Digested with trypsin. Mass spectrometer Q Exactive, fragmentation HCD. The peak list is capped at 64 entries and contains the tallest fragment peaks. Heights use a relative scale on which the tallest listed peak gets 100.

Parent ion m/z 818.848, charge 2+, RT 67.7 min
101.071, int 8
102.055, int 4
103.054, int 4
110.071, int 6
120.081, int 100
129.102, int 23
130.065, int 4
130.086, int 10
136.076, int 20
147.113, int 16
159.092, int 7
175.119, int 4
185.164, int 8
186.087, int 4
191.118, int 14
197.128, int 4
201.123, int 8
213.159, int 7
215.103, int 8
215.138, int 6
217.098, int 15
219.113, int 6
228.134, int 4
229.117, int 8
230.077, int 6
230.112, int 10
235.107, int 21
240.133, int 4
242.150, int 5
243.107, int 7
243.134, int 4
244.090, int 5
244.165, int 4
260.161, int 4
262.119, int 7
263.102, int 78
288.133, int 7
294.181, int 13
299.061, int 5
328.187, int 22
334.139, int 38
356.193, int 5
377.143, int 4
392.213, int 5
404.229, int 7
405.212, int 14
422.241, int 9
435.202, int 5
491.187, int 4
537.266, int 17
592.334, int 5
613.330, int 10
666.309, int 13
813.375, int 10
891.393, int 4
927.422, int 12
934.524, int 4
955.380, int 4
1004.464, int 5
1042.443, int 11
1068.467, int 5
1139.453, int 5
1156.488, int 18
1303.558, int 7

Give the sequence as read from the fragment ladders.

Neutral precursor mass: 1635.681 Da, from m/z 818.848 at charge 2+.

y ladder (C-terminus first), start = water + proton (19.018):
y1 147.113: +128.095 = K
y2 294.181: +147.068 = F
y3 422.241: +128.060 = Q
y4 537.266: +115.025 = D
y5 666.309: +129.043 = E
y6 813.375: +147.066 = F
y7 927.422: +114.047 = N
y8 1042.443: +115.021 = D
y9 1156.488: +114.045 = N
y10 1303.558: +147.070 = F
Gap from the last y ion to MH+: 333.13 = a gap that may be F + W, or M(+15.99) + W (this step gives no order)

Reading the b ions from the N-terminus, with a proton (1.007) as the start:
b2 263.102: +262.095 = a gap that may be D + F, or M + M (this step gives no order)
b3 334.139: +71.037 = A

The steps fix <262.095>AFNDNFEDQFK, where a mass stands for residues that they leave open.

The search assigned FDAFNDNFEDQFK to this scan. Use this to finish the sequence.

FD accounts for the 262.095 gap (calc. 262.095).
The whole peptide comes to 1635.684 Da, against 1635.681 measured.

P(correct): 99%
Annotation: 147.113 [y1], 294.181 [y2], 422.241 [y3], 537.266 [y4], 666.309 [y5], 813.375 [y6], 927.422 [y7], 1042.443 [y8], 1156.488 [y9], 1303.558 [y10], 263.102 [b2], 334.139 [b3], 129.102 [y1-H2O], 130.086 [y1-NH3], 404.229 [y3-H2O], 405.212 [y3-NH3], 1139.453 [y9-NH3], 235.107 [a2], 191.118 [int AF-CO], 219.113 [int AF], 230.077 [int ND], 244.090 [int DQ], 262.119 [int FN], 377.143 [int FND], 491.187 [int FNDN], 101.071 [immonium Q], 102.055 [immonium E], 120.081 [immonium F]